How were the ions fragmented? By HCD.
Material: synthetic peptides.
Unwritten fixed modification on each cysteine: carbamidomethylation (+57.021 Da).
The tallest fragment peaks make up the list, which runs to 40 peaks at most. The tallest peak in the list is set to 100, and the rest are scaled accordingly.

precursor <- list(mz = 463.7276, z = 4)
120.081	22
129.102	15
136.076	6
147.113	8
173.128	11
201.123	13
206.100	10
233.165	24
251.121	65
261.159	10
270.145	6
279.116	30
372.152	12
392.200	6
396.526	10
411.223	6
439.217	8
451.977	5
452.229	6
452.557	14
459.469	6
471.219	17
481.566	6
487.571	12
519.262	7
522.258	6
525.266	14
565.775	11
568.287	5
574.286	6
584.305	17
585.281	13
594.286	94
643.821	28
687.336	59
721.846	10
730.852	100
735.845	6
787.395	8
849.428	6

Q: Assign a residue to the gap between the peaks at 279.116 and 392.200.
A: Gap 113.084: leucine or isoleucine (L/I), residue mass 113.084.

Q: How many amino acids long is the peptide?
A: Peptide length = 18 residues.

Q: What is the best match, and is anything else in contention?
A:
1. MFLSSVGSGHGETKASEK, 99%

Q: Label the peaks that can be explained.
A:
120.08: Imm-F
129.10: y1-H2O
147.11: y1
173.13: internal-LS-CO
201.12: internal-LS
233.17: internal-FL-CO
251.12: a2
261.16: internal-FL
279.12: b2
392.20: b3
396.53: y12^3+
459.47: precursor-NH3^4+
487.57: y15^3+
522.26: y10^2+
525.27: y16^3+
565.78: y11^2+
574.29: y17^3+
585.28: y12-H2O^2+
594.29: y12^2+
643.82: y13^2+
687.34: y14^2+
721.85: y15-H2O^2+
730.85: y15^2+
787.40: y16^2+
849.43: y8